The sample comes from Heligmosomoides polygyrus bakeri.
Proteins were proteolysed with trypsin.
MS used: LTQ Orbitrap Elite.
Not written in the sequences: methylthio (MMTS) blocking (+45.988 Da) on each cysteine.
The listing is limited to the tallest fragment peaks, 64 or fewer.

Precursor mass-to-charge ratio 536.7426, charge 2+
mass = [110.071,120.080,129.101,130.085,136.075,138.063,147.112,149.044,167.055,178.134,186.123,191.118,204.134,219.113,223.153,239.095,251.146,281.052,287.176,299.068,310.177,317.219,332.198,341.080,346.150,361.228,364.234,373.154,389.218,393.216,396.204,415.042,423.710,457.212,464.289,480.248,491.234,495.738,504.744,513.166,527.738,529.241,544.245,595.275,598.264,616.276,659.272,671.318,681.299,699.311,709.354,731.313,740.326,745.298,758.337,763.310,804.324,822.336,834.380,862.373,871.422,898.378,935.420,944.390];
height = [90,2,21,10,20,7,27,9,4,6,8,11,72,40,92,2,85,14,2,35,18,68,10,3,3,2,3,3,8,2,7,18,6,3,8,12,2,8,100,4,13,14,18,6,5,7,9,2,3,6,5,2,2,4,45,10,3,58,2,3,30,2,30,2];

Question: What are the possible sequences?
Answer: HLYDSM[Oxidation]YK, secure

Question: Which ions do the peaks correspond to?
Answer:
110.071 imm H
129.101 y1-H2O
130.085 y1-NH3
136.075 imm Y
147.112 y1
223.153 a2
310.177 y2
373.154 b6-H2O^2
393.216 y3-CH4SO
396.204 b3-H2O
457.212 y3
480.248 y4-CH4SO
504.744 precursor-CH4SO^2
513.166 int(YDSM[Oxidation])
527.738 precursor-H2O^2
529.241 b4
544.245 y4
595.275 y5-CH4SO
598.264 b5-H2O
616.276 b5
659.272 y5
699.311 b6-CH4SO
745.298 b6-H2O
758.337 y6-CH4SO
763.310 b6
804.324 y6-H2O
822.336 y6
862.373 b7-CH4SO
871.422 y7-CH4SO
935.420 y7

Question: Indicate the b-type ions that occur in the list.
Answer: b4, b5 and b6.

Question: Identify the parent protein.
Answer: Carboxylic ester hydrolase (ACE-1, F6LW93), residues 329 to 336.

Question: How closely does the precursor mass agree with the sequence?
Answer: The theoretical value, m/z 536.7420, yields a relative error of +1.0 ppm.

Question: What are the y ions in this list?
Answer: y1, y2, y3, y4, y5, y6 and y7.